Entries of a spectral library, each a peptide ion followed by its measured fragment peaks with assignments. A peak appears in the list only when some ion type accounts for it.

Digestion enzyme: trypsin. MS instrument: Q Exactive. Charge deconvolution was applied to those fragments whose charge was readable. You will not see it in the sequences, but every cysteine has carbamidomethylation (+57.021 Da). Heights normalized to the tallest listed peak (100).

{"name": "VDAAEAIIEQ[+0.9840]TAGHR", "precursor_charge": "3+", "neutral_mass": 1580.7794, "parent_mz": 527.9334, "masses": [102.055, 110.071, 175.118, 187.106, 215.102, 258.107, 258.145, 272.123, 343.161, 369.199, 440.233, 541.282, 670.324, 799.362, 912.449, 1025.522, 1096.554], "heights": [34, 99, 67, 42, 70, 23, 33, 70, 27, 17, 14, 42, 49, 92, 100, 14, 15], "ann": ["imm E", "imm H", "y1", "a2", "b2", "int. DAA", "a3", "int. AAE", "int. AAEA", "y3", "y4", "y5", "y6", "y7", "y8", "y9", "y10"]}
Reliability: 0.99

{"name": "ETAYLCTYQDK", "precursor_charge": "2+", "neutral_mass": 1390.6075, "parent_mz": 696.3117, "masses": [101.071, 102.055, 129.102, 130.086, 136.075, 145.097, 147.112, 155.081, 173.092, 203.102, 207.112, 213.086, 231.097, 235.107, 262.140, 274.119, 284.123, 302.134, 372.187, 373.172, 375.171, 390.197, 447.186, 553.259, 654.308, 797.314, 814.335, 927.414, 1090.476], "heights": [4, 3, 22, 7, 100, 4, 11, 4, 4, 7, 15, 22, 6, 8, 8, 5, 12, 8, 5, 8, 3, 6, 6, 6, 13, 4, 26, 19, 3], "ann": ["imm Q", "a1", "y1-H2O", "y1-NH3", "imm Y", "int. TA-CO", "y1", "int. TA-H2O", "int. TA", "a2", "int. AY-CO", "b2-H2O", "b2", "int. AY", "y2", "int. LC", "b3-H2O", "b3", "y3-H2O", "y3-NH3", "int. LCT", "y3", "b4-H2O", "y4", "y5", "y6-NH3", "y6", "y7", "y8"]}
Reliability: 0.99